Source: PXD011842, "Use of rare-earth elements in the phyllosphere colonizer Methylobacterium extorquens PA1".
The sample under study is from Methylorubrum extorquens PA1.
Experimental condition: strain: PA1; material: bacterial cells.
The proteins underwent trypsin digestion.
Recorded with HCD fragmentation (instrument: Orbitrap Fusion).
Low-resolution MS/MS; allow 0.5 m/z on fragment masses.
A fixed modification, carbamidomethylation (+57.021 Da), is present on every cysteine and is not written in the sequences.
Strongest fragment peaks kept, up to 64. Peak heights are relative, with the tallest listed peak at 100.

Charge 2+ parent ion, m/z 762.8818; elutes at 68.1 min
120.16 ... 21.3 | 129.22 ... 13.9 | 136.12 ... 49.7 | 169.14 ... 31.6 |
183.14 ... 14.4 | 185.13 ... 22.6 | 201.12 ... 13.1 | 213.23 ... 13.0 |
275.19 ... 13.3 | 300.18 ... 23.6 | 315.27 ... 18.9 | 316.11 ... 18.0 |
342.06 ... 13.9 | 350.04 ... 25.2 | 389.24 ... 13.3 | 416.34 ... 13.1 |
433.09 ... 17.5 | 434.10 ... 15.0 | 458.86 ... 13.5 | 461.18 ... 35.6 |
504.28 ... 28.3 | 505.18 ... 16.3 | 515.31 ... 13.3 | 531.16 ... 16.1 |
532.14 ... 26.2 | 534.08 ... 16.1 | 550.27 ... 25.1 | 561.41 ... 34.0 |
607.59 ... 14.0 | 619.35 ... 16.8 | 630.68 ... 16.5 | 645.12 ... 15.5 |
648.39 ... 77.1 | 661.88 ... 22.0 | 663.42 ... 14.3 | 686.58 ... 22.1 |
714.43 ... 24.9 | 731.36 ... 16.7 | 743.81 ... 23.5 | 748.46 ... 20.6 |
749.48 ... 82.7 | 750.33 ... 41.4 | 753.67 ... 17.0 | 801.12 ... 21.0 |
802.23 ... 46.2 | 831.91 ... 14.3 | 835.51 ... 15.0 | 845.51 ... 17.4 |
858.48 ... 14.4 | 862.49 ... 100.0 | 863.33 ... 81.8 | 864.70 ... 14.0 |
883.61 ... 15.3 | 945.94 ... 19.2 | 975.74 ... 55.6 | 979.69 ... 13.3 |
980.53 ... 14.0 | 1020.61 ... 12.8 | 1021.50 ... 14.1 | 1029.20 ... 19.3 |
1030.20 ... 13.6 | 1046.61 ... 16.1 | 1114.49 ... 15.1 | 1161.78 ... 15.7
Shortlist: {"EAYDAILTSGDLTR": "almost certain, 99%"}
PTMs: none
Elemental formula: C65H105N17O25
Mass error: +1.5 ppm
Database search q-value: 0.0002
Explained peaks:
136.12 imm. Y
183.14 b2-H2O
201.12 b2
389.24 y3
461.18 b4-H2O
504.28 y4
550.27 b5
561.41 y5
648.39 y6
663.42 b6
748.46 a7
749.48 y7
750.33 y7 13C
845.51 y8-NH3
862.49 y8
975.74 y9
1021.50 b10
1046.61 y10
1161.78 y11